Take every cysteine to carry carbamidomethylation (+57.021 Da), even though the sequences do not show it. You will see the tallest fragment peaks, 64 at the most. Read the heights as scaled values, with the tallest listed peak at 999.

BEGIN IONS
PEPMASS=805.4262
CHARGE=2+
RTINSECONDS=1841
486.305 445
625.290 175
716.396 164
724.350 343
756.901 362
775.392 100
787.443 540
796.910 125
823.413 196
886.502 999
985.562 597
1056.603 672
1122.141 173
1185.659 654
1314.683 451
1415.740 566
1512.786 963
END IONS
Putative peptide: PPTEEAVVATEPLTR
Certainty: 99%
Molecular formula: C70H116N18O25; Monoisotopic mass: 1608.8359 Da; Error: +1.2 ppm; Matched intensity: 96%; Backbone bonds with an ion: 10 of 14; Peptide ends: one end was not made by the enzyme; Order not shown by the fragments: T10-E11, P12-R15
Assigned peaks:
486.305 → y(4)
716.396 → y(6)
787.443 → y(7)
886.502 → y(8)
985.562 → y(9)
1056.603 → y(10)
1185.659 → y(11)
1314.683 → y(12)
1415.740 → y(13)
1512.786 → y(14)
756.901 → y(14)²⁺
625.290 → b(6)
724.350 → b(7)
823.413 → b(8)
796.910 → prec-NH3²⁺

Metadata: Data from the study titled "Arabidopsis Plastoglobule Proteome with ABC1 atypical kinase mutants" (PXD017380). Sample organism: Arabidopsis thaliana. Sample details: strain: Col-0; time: 2.5 weeks growth; medium: soil, 16 hour photoperiod. The peptides come from proteins digested with trypsin. Instrument | Q Exactive.